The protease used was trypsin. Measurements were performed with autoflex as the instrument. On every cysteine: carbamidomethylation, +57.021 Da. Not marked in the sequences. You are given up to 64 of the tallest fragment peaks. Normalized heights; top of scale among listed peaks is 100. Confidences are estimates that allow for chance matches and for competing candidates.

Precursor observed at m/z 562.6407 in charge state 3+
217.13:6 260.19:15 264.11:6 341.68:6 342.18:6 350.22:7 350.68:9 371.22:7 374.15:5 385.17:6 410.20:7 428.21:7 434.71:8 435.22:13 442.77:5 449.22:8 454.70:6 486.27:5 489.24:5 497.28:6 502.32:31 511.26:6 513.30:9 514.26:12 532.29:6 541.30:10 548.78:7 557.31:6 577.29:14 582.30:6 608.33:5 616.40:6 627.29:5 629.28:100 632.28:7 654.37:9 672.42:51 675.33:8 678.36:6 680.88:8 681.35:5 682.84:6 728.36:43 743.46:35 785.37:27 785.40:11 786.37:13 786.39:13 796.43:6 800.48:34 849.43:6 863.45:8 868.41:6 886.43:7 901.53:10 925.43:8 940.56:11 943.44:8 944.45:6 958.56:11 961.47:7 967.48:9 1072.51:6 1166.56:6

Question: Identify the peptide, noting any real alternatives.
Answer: LREDDVGTGAGLLEIK
Confidence in the match: 99%

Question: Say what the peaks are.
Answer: {"y2": 260.19, "y3-H2O": 371.22, "b8-H2O^2+": 434.71, "y4": 502.32, "b4": 514.26, "b5": 629.28, "y6": 672.42, "b6": 728.36, "y7": 743.46, "b7": 785.37, "y8": 800.48, "b8-H2O": 868.41, "b8": 886.43, "y9": 901.53, "b9-H2O": 925.43, "b9": 943.44, "y10": 958.56, "b12-H2O": 1166.56}

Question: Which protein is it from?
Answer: T-complex protein 1 subunit gamma (CCT3, P49368), residues 338 to 353.

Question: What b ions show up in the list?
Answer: b4, b5, b6, b7, b8 and b9.

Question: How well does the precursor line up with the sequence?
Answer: The theoretical value, m/z 562.6405, yields a relative error of +0.4 ppm.

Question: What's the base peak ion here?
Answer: m/z 629.28 = b5; the first 5 residues (LREDD), charge 1+.